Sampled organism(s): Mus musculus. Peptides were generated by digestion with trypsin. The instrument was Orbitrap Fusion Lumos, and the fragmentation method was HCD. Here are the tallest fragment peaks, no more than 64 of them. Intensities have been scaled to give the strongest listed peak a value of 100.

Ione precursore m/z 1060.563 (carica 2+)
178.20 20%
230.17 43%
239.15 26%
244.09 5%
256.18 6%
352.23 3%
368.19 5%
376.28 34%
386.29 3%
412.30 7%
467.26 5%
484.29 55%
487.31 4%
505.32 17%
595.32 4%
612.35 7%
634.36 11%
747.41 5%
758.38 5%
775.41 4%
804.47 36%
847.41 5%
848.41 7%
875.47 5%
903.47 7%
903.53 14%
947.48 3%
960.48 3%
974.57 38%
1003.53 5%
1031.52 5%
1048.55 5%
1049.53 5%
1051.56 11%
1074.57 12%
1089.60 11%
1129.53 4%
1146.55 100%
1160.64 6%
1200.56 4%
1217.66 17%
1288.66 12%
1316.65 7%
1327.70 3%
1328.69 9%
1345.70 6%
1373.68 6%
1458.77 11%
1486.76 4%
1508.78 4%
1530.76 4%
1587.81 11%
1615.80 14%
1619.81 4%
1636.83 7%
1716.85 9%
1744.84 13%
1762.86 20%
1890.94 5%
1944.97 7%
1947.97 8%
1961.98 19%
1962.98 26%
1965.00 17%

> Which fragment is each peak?
376.28 y1 +K[TMT6plex], 505.32 y2 +E, 634.36 y3 +E, 804.47 y5 +GL, 903.53 y6 +V, 974.57 y7 +A, 1089.60 y8 +D, 1160.64 y9 +A, 1217.66 y10 +G, 1345.70 y11 +Q, 1508.78 y12 +Y, 1636.83 y13 +Q, 256.18 b2 +VR, 484.29 b4 +ID, 612.35 b5 +Q, 775.41 b6 +Y, 903.47 b7 +Q, 960.48 b8 +G, 1031.52 b9 +A, 1146.55 b10 +D, 1316.65 b12 +AV, 1373.68 b13 +G, 1486.76 b14 +L, 1615.80 b15 +E, 1744.84 b16 +E, 487.31 y2-H2O, 1327.70 y11-H2O, 1328.69 y11-NH3, 1619.81 y13-NH3, 239.15 b2-NH3, 352.23 b3-NH3, 467.26 b4-NH3, 595.32 b5-NH3, 758.38 b6-NH3, 1129.53 b10-NH3, 1200.56 b11-NH3, 747.41 a6, 875.47 a7, 1003.53 a9, 1288.66 a12, 1458.77 a14, 1587.81 a15, 1716.85 a16, 1051.56 precursor-H2O^2, 244.09 int(DQ), 230.17 tag ion

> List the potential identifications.
VRIDQYQGADAVGLEEK[TMT6plex] (99%)

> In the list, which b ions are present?
b2, b4, b5, b6, b7, b8, b9, b10, b12, b13, b14, b15 and b16.

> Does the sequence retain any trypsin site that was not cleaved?
Yes, 1: after R2.

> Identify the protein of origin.
Thioredoxin-like protein 1 (Txnl1, Q8CDN6), residues 86 to 102.